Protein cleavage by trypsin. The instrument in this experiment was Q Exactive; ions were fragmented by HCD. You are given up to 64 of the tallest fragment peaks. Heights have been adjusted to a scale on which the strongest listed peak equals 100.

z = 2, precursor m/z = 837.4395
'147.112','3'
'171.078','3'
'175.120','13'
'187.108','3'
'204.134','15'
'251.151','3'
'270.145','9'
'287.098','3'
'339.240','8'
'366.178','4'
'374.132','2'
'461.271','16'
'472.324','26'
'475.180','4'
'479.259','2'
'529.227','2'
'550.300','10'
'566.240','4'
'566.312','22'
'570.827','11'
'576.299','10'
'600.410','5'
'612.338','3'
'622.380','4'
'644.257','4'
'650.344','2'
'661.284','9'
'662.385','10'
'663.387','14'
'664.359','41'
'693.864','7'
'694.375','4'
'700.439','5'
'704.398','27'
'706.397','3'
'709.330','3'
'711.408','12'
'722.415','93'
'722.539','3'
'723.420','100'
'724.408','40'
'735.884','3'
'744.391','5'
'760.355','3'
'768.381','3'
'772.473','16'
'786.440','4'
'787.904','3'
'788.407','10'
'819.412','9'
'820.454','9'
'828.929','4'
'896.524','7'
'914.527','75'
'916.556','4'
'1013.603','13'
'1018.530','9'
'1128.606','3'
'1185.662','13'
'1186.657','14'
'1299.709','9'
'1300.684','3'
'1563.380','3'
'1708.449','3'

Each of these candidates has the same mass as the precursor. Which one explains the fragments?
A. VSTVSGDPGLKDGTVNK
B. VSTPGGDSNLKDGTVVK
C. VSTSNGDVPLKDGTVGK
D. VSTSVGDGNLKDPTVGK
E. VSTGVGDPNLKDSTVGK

Answer: C

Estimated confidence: confident
Fragment assignments: 147.112 is y1 +K | 204.134 is y2 +G | 461.271 is y5 +GTV | 576.299 is y6 +D | 704.398 is y7 +K | 914.527 is y9 +PL | 1013.603 is y10 +V | 1128.606 is y11 +D | 1185.662 is y12 +G | 1299.709 is y13 +N | 650.344 is y13 2+ | 693.864 is y14 2+ +S | 744.391 is y15 2+ +T | 787.904 is y16 2+ +S | 187.108 is b2 +VS | 661.284 is b7 | 760.355 is b8 +V | 735.884 is b15 2+ | 896.524 is y9-H2O | 270.145 is b3-H2O | 529.227 is b6-NH3 | 644.257 is b7-NH3 | 828.929 is prec-NH3 2+ | 287.098 is int(NGD) | 339.240 is int(PLK) | 374.132 is int(SNGD) | 612.338 is int(PLKDGT) | 1186.657 is y12 13C